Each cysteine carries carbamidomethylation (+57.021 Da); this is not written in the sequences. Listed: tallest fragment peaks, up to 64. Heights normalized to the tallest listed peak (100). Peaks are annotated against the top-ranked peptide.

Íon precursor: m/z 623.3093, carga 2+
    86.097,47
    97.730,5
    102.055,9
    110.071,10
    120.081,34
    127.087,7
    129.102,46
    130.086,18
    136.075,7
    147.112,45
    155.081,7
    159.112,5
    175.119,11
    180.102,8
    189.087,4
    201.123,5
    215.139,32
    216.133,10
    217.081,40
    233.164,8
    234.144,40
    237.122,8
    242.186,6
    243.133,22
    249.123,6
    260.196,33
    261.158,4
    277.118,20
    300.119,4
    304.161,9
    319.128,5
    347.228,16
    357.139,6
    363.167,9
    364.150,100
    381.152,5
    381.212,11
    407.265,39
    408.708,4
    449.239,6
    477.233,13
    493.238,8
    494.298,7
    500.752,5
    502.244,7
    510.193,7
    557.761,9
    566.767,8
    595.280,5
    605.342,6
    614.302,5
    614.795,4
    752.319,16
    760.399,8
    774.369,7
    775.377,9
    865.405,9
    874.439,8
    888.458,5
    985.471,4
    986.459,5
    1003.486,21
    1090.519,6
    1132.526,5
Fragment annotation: y1 at 147.112, y2 at 234.144, y3 at 381.212, y4 at 494.298, y6 at 760.399, y7 at 874.439, y8 at 1003.486, y8^2 at 502.244, y9 at 1132.526, y9^2 at 566.767, b2 at 243.133, b6 at 752.319, b7 at 865.405, y1-H2O at 129.102, y1-NH3 at 130.086, y2-H2O at 216.133, y8-H2O at 985.471, y8-NH3 at 986.459, y8-H2O^2 at 493.238, y9-H2O^2 at 557.761, a2 at 215.139, parent-H2O^2 at 614.302, parent-NH3^2 at 614.795, int(LF-CO) at 233.164, int(LF) at 261.158, int(ENH) at 381.152, int(ELFS) at 477.233, int(EENH) at 510.193, immonium L/I at 86.097, immonium E at 102.055, immonium H at 110.071, immonium F at 120.081
Candidate sequences:
1. LEENHELFSK (confident, 99%)
Calculated monoisotopic mass: 1244.6037 Da; Precursor error: +0.3 ppm; Intensity explained: 54%; Cleavages seen: 8 of 9; Protein's organism: Mus musculus

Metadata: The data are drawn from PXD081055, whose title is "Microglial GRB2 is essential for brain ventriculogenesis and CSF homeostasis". Organism of origin: Mus musculus. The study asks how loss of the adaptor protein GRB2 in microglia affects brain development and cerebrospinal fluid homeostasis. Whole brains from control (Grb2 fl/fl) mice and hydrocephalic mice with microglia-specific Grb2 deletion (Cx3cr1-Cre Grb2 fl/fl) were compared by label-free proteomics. Recorded for this sample: material: whole brain; genotype: wild type (Grb2 fl/fl control). The protease here was trypsin. Acquired on Q Exactive Plus with HCD.